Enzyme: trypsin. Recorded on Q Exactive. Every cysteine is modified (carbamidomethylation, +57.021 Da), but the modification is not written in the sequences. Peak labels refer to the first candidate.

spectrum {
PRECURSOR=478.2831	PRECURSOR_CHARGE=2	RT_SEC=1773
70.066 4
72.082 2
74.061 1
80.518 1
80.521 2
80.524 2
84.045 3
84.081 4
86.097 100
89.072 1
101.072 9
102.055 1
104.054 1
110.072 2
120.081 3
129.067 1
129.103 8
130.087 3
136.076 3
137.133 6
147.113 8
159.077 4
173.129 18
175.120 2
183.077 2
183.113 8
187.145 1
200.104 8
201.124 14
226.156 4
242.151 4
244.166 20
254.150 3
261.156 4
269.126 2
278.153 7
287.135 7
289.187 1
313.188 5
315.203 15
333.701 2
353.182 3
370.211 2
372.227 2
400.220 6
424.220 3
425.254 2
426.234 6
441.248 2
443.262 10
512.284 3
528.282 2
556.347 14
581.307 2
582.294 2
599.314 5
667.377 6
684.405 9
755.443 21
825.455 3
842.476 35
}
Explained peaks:
m/z 147.11: y1 +K
m/z 244.17: y2 +P
m/z 315.20: y3 +A
m/z 443.26: y4 +Q
m/z 556.35: y5 +I
m/z 684.41: y6 +Q
m/z 755.44: y7 +A
m/z 842.48: y8 +S
m/z 201.12: b2 +IS
m/z 400.22: b4 +AQ
m/z 129.10: y1-H2O
m/z 130.09: y1-NH3
m/z 226.16: y2-H2O
m/z 425.25: y4-H2O
m/z 426.23: y4-NH3
m/z 667.38: y6-NH3
m/z 825.46: y8-NH3
m/z 183.11: b2-H2O
m/z 254.15: b3-H2O
m/z 173.13: a2
m/z 372.23: a4
m/z 159.08: internal-SA
m/z 200.10: internal-AQ
m/z 242.15: internal-QI
m/z 269.13: internal-SAQ-H2O
m/z 287.14: internal-SAQ
m/z 313.19: internal-AQI
m/z 370.21: internal-QIQ
m/z 441.25: internal-AQIQ
m/z 70.07: Imm-P
m/z 84.05: Imm-Q-NH3
m/z 84.08: Imm-K-NH3
m/z 86.10: Imm-L/I
m/z 101.07: Imm-Q
Possible identities:
1. ISAQIQAPK | firm
PTMs: none
Molecular formula: C42H74N12O13
Monoisotopic mass: 954.5498 Da
Mass error: +1.9 ppm
Explained intensity: 85%
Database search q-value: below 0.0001
Protein match: YbbR-like domain-containing protein (FUT82_13525, A0A0B7GU25)
Residues: 251-259
Precursor neutral mass: 954.552 Da
Residues whose order the peaks leave open: none